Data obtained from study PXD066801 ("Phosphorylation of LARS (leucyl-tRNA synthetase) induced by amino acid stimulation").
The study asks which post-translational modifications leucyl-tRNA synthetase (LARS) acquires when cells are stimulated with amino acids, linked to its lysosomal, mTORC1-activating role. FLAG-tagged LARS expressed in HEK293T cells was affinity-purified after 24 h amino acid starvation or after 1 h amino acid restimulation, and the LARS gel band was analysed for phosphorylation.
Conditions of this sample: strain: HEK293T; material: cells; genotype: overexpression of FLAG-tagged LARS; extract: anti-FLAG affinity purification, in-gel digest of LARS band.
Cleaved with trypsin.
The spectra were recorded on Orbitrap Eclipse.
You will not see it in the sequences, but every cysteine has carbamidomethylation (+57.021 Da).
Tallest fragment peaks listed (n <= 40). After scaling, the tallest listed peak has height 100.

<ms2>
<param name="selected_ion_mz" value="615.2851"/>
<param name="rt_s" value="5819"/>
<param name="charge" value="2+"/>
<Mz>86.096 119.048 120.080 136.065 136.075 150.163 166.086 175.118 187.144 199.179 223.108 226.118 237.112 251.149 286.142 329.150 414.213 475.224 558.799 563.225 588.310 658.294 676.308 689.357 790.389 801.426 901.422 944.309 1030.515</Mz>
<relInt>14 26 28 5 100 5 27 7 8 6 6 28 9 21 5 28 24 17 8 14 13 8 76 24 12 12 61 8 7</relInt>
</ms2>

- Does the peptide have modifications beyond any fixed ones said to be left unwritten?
  No, there is none to report.

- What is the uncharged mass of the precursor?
  1228.556 Da, from (m/z − 1.00728) × 2.

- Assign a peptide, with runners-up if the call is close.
  IHYFDPQYF (near certain, 99%)

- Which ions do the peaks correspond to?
  86.10 -> imm(L/I), 120.08 -> imm(F), 136.08 -> imm(Y), 166.09 -> y1, 226.12 -> internal PQ, 251.15 -> b2, 329.15 -> y2, 414.21 -> b3, 563.23 -> internal HYFD, 658.29 -> b5-18, 676.31 -> b5, 901.42 -> b7

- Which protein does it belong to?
  Eukaryotic translation initiation factor 3 subunit I (EIF3I, Q13347), residues 311 to 319.